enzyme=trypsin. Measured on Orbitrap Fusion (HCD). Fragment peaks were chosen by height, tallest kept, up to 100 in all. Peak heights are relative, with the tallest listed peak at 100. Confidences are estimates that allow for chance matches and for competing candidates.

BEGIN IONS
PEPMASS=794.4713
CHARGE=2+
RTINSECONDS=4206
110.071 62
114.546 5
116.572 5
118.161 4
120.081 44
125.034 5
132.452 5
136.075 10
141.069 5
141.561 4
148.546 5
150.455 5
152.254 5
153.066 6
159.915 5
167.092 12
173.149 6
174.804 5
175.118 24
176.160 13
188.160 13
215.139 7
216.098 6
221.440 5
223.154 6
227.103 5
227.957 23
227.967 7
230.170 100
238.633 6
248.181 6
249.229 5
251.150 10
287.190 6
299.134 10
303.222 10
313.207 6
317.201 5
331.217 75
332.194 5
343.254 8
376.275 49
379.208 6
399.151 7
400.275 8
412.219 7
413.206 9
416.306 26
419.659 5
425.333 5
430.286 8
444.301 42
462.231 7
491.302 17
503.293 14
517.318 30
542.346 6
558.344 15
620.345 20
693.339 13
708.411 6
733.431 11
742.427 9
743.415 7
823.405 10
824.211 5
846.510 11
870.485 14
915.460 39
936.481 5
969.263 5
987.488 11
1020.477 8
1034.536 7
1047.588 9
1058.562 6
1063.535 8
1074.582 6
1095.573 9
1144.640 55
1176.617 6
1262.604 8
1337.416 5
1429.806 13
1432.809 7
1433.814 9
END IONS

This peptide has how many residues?
10 amino acid residues.

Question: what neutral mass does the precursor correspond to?
1586.928 Da [(m/z − 1.00728) × 2].

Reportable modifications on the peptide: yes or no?
Yes, the peptide bears a TMT 6/10/11-plex tag on the N-terminus and a TMT 6/10/11-plex tag on K10.

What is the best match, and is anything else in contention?
* [TMT6plex]-TIPSNLLEDK[TMT6plex] 99%

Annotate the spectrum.
230.170 whole tag; 299.134 PSN internal; 303.222 a1; 331.217 b1; 376.275 y1; 412.219 IPSN internal; 416.306 a2; 444.301 b2; 491.302 y2; 620.345 y3; 733.431 y4; 742.427 b5; 846.510 y5; 1047.588 y7; 1144.640 y8